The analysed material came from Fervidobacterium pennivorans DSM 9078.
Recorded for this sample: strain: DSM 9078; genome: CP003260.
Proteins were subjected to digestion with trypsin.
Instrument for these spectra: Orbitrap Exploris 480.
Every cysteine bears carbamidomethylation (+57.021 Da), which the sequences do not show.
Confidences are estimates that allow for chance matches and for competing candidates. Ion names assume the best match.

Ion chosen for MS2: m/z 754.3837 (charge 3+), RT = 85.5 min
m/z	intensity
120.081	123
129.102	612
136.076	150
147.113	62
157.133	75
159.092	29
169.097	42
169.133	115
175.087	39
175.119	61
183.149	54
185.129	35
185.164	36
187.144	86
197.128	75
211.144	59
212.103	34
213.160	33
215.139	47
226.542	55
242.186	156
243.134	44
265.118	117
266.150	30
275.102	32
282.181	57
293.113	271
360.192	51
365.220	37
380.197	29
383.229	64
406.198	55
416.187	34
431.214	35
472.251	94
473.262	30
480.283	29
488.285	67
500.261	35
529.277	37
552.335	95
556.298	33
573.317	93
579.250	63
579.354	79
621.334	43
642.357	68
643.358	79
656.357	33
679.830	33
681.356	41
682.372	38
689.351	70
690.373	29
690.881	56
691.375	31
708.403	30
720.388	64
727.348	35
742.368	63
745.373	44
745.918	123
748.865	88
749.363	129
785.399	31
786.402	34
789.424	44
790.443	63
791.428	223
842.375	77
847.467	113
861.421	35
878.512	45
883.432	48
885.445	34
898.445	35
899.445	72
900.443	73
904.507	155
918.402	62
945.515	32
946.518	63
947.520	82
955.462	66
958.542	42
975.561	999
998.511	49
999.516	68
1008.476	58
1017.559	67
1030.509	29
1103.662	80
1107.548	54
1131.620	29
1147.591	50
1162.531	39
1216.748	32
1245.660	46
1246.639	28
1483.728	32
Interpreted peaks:
136.076: imm(Y)
175.119: y1
187.144: a2
197.128: b2-H2O
215.139: b2
431.214: y7 2+
472.251: y4
679.830: y12 2+
861.421: y7
1162.531: y10
Best match: TIPVYITDPVSVDEM(ox)IPEAR
Estimated probability: 0.90
Alternatives: n/a
Mods: oxidation on M15
Formula: C100H161N23O34S
Calculated mass: 2260.1297 Da
Source protein: Probable butyrate kinase (buk, H9UAE2)
Protein positions: 122-141